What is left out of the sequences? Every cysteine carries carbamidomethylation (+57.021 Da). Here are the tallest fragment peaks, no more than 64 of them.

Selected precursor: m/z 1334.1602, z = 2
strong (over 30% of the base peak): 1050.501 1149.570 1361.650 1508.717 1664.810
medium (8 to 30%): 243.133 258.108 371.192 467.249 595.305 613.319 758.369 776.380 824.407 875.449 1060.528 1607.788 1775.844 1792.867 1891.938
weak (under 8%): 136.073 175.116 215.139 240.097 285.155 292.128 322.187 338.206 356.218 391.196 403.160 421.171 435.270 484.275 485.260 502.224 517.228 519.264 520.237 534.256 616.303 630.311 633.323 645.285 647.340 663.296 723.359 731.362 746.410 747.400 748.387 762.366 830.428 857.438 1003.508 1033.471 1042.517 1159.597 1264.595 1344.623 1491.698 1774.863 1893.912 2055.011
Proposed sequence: ELLEQYVQGVFPDVPETQCLFR, 99%
Modifications: only the fixed ones
Elemental formula: C121H183N29O37S
Matched intensity: 91%
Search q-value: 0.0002
Precursor neutral mass: 2666.306 Da
Explained peaks: 136.073: imm(Y) | 215.139: a2 | 240.097: internal EQ-H2O | 243.133: b2 | 258.108: internal EQ | 285.155: internal VQG | 292.128: internal QY | 322.187: y2 | 338.206: b3-H2O | 356.218: b3 | 371.192: internal LEQ | 391.196: internal QYV | 403.160: internal EQY-H2O | 421.171: internal EQY | 435.270: y3 | 467.249: b4-H2O | 484.275: internal LLEQ | 485.260: b4 | 520.237: internal EQYV | 534.256: internal LEQY | 595.305: y4 | 613.319: b5 | 723.359: y5 | 748.387: a6 | 758.369: b6-H2O | 776.380: b6 | 824.407: y6 | 857.438: b7-H2O | 875.449: b7 | 1003.508: b8 | 1033.471: y8-NH3 | 1042.517: b9-H2O | 1050.501: y8 | 1060.528: b9 | 1149.570: y9 | 1159.597: b10 | 1264.595: y10 | 1344.623: y11-NH3 | 1361.650: y11 | 1491.698: y12-NH3 | 1508.717: y12 | 1607.788: y13 | 1664.810: y14 | 1774.863: y15-H2O | 1775.844: y15-NH3 | 1792.867: y15 | 1891.938: y16 | 2055.011: y17

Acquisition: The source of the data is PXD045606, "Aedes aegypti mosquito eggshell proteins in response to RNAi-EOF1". Sample origin: Aedes aegypti aegypti. Conditions of this sample: material: eggshell from mature ovarian follicles; extract: 6 M guanidine hydrochloride extraction, gel band; time: 4 days after blood meal. Proteolysis was carried out with trypsin. Instrument: Q Exactive Plus.